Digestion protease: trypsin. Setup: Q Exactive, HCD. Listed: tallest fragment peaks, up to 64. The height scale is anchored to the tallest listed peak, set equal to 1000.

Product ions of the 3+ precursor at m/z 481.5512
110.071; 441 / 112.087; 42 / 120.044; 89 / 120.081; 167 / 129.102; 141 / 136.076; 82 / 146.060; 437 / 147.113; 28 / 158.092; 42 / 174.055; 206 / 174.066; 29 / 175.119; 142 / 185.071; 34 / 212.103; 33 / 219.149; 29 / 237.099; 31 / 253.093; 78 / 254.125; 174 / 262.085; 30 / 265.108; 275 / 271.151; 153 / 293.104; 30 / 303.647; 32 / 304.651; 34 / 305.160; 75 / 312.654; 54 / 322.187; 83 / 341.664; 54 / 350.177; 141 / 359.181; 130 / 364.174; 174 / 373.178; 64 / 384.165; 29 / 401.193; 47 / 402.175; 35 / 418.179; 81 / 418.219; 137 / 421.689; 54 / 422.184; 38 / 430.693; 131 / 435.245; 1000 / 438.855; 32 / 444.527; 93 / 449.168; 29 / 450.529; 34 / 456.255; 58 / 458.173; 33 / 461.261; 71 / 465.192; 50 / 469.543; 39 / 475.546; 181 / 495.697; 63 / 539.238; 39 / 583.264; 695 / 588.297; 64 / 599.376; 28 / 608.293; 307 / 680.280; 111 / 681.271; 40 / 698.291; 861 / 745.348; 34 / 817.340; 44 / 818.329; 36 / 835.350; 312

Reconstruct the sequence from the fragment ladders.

The precursor at m/z 481.5512, charge 3+, has a neutral mass of 1441.632 Da.

The y ions, taken from the C-terminus, build up from water plus a proton (19.018):
y1 175.119: +156.101 = R
y2 322.187: +147.068 = F
y4 583.264: +261.077 = perhaps C(+57.02) + T, or M(+15.99) + N (order unknown)
y5 698.291: +115.027 = D
y6 835.350: +137.059 = H
Step from the last y ion to MH+: 607.29 = a stretch that the mass alone does not identify

Reading from the N-terminal end, the b series starts at a proton (1.007):
b2 271.151: +270.144 = perhaps N + R (order unknown)
b3 418.219: +147.068 = F
b4 608.293: +190.074 = W(+3.99)
b5 745.348: +137.055 = H

Reading, N- to C-terminus: [270.144 Da]FW[Trp->Kynurenin]HD[261.077 Da]FR (unresolved stretches are given as masses).

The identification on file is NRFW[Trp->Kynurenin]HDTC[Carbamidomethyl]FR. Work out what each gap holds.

The gap of 270.144 is NR, calculated 270.144.
The gap of 261.077 is TC[Carbamidomethyl], calculated 261.078.
Peptide mass: 1441.631 Da (calculated).

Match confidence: fairly confident, 90%
Annotated peaks: 110.071: imm. H, 112.087: imm. R-NH3, 120.081: imm. F, 158.092: y1-NH3, 175.119: y1, 253.093: internal-HD, 254.125: b2-NH3, 262.085: internal-TC[Carbamidomethyl], 271.151: b2, 304.651: b4++, 305.160: y2-NH3, 322.187: y2, 364.174: b5-H2O++, 373.178: b5++, 401.193: b3-NH3, 418.179: y6++, 418.219: b3, 421.689: b6-H2O++, 430.693: b6++, 465.192: y3-NH3, 475.546: precursor-H2O+++, 583.264: y4, 608.293: b4, 680.280: y5-H2O, 681.271: y5-NH3, 698.291: y5, 745.348: b5, 817.340: y6-H2O, 818.329: y6-NH3, 835.350: y6